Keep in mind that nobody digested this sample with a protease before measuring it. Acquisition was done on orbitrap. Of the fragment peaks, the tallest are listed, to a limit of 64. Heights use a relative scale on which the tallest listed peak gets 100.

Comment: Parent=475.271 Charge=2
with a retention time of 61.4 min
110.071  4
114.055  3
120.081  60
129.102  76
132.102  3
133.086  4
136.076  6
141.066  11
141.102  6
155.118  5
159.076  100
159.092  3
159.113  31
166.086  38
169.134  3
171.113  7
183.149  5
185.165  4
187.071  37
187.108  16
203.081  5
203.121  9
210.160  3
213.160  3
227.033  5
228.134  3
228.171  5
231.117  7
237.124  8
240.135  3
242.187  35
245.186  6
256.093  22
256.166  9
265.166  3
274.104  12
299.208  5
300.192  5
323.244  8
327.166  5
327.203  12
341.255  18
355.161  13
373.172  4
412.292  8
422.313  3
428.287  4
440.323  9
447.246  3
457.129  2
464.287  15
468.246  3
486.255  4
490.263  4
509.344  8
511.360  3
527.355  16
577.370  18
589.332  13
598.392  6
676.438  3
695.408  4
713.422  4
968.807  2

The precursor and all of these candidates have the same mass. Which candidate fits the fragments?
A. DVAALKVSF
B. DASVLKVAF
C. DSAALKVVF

B - DASVLKVAF. b and y ion matches: 1 for A, 10 for B and 3 for C.

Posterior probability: 99%
Peaks accounted for: F immonium = 120.081, a2 = 159.076, SV-CO internal = 159.113, y1 = 166.086, VA internal = 171.113, VL-CO internal = 185.165, b2 = 187.071, SV internal = 187.108, VL internal = 213.160, KV internal = 228.171, y2 = 237.124, LK internal = 242.187, b3-H2O = 256.093, b3 = 274.104, KVA internal = 299.208, SVL internal = 300.192, VLK internal = 341.255, b4-H2O = 355.161, b4 = 373.172, LKVA internal = 412.292, SVLK internal = 428.287, VLKV internal = 440.323, y4 = 464.287, b5-H2O = 468.246, b5 = 486.255, y5 = 577.370, y6 = 676.438, b7-H2O = 695.408, b7 = 713.422